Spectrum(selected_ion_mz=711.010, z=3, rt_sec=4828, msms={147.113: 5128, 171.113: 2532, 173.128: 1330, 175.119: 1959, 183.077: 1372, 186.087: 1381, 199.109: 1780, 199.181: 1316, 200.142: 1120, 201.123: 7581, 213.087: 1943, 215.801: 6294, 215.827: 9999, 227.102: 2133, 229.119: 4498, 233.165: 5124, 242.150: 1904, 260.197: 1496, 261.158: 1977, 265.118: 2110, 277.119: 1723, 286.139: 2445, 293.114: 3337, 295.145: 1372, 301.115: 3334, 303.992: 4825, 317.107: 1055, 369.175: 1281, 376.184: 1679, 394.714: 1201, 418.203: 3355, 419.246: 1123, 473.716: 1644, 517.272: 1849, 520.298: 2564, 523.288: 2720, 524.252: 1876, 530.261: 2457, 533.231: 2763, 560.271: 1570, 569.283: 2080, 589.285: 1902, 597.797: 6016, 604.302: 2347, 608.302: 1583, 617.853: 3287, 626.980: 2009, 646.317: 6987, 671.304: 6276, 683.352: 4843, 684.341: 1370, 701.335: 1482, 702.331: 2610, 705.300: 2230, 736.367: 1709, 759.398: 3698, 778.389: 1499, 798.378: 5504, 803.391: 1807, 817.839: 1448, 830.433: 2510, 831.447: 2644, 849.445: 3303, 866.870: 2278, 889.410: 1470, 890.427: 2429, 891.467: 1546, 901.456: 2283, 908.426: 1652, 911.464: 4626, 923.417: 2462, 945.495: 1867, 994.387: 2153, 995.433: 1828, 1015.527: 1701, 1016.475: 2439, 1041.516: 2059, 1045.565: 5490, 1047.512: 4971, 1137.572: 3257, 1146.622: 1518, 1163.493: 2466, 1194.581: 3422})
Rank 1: DLGLSESGEEVNAAILDEGGR - 0.99
PTMs: none
Formula: C87H143N25O37
Share of listed intensity explained: 18%
Bonds covered: 10 of 20
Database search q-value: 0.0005
Species: Bos taurus
Neutral mass: 2130.008 Da
Order not shown by the fragments: D1-L2, L4-S7, G8-V11, N12-A13, E18-G20
Labelled peaks: y1 (175.119); a2 (201.123); b2 (229.119); b3 (286.139); y4 (418.203); y5 (533.231); y6 (646.317); b7 (702.331); y7 (759.398); y8 (830.433); y10 (1015.527)
Probably mixed in: DLFSEAHSEFLK (2+), giving y1 (147.113); y2 (260.197); b3 (376.184); y9 (1047.512); b10 (1163.493); y10 (1194.581)

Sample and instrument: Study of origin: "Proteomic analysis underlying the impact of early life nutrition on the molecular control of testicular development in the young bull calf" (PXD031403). The origin of the sample is Bos taurus. Enzyme: trypsin. These are HCD spectra acquired on Q Exactive.